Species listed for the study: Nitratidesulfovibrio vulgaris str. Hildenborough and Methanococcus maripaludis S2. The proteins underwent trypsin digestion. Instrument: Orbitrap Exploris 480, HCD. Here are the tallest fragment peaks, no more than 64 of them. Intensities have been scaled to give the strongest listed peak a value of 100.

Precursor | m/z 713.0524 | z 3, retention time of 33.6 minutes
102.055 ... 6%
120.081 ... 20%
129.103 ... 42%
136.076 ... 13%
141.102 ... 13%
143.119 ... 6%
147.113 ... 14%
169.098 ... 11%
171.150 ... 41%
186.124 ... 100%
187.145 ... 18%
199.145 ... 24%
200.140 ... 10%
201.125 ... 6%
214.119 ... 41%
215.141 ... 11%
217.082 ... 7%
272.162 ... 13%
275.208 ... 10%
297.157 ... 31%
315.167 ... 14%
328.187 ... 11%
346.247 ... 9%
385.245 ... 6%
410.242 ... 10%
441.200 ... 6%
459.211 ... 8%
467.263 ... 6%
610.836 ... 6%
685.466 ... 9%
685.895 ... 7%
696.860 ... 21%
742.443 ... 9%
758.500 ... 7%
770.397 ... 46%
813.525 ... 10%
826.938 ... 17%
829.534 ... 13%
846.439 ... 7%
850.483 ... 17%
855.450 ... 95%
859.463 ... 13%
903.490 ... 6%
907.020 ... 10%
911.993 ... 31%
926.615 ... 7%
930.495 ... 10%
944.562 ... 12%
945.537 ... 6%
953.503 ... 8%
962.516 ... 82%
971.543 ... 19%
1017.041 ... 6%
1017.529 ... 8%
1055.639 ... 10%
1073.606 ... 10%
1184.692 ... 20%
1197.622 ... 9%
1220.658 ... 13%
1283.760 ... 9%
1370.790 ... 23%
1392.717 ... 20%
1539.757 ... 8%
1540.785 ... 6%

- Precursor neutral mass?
  Using (m/z − 1.00728) × 3, the mass is 2136.135 Da.

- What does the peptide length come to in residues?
  Number of residues: 20.

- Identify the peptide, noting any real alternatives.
  NVTIGLFGDFEDAGKNIAKK, confident, 99%

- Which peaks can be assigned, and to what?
  147.113 y1 | 275.208 y2 | 346.247 y3 | 829.534 y8 | 944.562 y9 | 1073.606 y10 | 1220.658 y11 | 610.836 y11²⁺ | 1392.717 y13 | 696.860 y13²⁺ | 770.397 y14²⁺ | 826.938 y15²⁺ | 855.450 y16²⁺ | 911.993 y17²⁺ | 962.516 y18²⁺ | 214.119 b2 | 315.167 b3 | 129.103 y1-H2O | 846.439 y16-H2O²⁺ | 953.503 y18-H2O²⁺ | 297.157 b3-H2O | 410.242 b4-H2O | 467.263 b5-H2O | 186.124 a2 | 187.145 internal TI-CO | 200.140 internal AK | 201.125 internal VT | 215.141 internal TI | 272.162 internal TIG | 385.245 internal TIGL | 102.055 imm. E | 120.081 imm. F

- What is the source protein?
  Elongation factor Tu, domain 2 (MMP0738, Q6LZ91, Methanococcus maripaludis), residues 3 to 22.

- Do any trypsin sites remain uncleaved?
  The sequence shows 2: after K15 and K19.

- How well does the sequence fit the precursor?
  By calculation the m/z is 713.0478, which means an error of +6.5 ppm.